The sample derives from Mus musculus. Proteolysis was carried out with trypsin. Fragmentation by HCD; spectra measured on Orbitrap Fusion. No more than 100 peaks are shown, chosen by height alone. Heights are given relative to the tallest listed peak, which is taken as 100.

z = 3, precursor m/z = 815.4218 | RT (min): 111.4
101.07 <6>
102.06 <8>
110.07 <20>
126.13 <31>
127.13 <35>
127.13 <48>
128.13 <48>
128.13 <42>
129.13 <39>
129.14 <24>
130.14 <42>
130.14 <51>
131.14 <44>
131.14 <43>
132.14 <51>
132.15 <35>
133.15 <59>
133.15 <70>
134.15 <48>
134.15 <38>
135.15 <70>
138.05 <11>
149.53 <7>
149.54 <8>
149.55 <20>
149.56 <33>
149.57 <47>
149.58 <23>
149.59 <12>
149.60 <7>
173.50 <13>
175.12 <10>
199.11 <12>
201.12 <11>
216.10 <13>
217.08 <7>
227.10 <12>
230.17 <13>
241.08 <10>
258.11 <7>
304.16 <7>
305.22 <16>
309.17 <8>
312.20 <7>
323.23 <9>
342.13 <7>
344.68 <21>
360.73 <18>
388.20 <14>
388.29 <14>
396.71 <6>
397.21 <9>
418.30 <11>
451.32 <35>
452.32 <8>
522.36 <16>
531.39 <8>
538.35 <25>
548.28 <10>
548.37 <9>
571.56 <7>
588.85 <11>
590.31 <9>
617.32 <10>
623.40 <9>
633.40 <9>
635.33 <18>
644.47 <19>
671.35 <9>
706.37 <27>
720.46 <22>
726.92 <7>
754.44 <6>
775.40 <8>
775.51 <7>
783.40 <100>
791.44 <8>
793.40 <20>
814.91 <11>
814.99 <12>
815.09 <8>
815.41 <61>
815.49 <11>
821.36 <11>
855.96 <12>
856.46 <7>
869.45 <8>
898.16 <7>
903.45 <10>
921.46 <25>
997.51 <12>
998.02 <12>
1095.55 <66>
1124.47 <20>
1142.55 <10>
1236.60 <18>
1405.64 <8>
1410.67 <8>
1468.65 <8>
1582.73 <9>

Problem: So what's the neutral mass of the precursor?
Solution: (m/z − 1.00728) × 3 = 2443.244 Da.

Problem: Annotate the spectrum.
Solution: 101.07 is imm(Q) | 102.06 is imm(E) | 126.13 is tag reporter | 127.13 is tag reporter | 127.13 is tag reporter | 128.13 is tag reporter | 128.13 is tag reporter | 129.13 is tag reporter | 129.14 is tag reporter | 130.14 is tag reporter | 130.14 is tag reporter | 131.14 is tag reporter | 131.14 is tag reporter | 132.14 is tag reporter | 132.15 is tag reporter | 133.15 is tag reporter | 133.15 is tag reporter | 134.15 is tag reporter | 134.15 is tag reporter | 135.15 is tag reporter | 305.22 is intact tag | 342.13 is int. PED | 451.32 is y(1) | 452.32 is y(1)+i | 538.35 is y(2) | 548.28 is y(7)^2 | 617.32 is b(4)-H2O | 635.33 is b(4) | 706.37 is b(5) | 754.44 is y(4) | 775.40 is b(6)-H2O | 793.40 is b(6) | 869.45 is y(5) | 903.45 is b(7)-H2O | 921.46 is b(7) | 1095.55 is y(7) | 1236.60 is b(10)

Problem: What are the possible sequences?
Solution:
#1 [TMTpro]-GDASASQVTDIPEDSESK[TMTpro] (prob. 90%)